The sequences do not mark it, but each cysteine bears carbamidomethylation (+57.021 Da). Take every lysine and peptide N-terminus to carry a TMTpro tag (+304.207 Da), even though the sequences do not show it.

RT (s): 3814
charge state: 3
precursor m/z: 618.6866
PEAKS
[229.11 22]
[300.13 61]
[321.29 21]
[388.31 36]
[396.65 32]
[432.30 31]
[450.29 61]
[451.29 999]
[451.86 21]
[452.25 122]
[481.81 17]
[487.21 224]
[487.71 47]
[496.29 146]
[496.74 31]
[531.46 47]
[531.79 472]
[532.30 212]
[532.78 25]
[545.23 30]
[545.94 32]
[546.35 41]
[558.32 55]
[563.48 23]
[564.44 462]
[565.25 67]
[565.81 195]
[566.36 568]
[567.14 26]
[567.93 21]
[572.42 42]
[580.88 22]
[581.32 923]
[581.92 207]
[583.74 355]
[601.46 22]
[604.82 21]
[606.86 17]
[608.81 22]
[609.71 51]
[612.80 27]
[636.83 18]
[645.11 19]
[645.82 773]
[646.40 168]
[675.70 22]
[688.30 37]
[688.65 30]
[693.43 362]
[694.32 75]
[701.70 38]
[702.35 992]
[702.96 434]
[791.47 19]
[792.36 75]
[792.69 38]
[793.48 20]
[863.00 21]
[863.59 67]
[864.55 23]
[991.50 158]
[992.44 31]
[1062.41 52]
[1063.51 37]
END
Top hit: DADGQTVAVEIK
Estimated probability: 99%
Close rivals: none
Modified residues: only the fixed ones | Molecular formula: C68[13C]14H138N16[15N]4O27 | Precursor mass error: -0.6 ppm | Cleavages seen: 6 of 11 | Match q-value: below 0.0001
Labelled peaks:
432.30 → y5^2
451.29 → y1
487.21 → b7-H2O^2
496.29 → b7^2
531.79 → b8^2
546.35 → y2-H2O
564.44 → y2
565.25 → y2 M+1
581.32 → b9^2
645.82 → b10^2
693.43 → y3
694.32 → y3 M+1
702.35 → b11^2
791.47 → b5
863.59 → y5
864.55 → y5 M+1
991.50 → b7
992.44 → b7 M+1

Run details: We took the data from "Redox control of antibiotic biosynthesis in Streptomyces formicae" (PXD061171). Organism: Streptomyces formicae. Sample conditions: material: whole-cell biomass; medium: SFM agar; time: 5 days growth. Proteolytic enzyme: trypsin. MS/MS on Orbitrap Eclipse, fragmentation by CID. Low-resolution MS/MS; allow 0.5 m/z on fragment masses.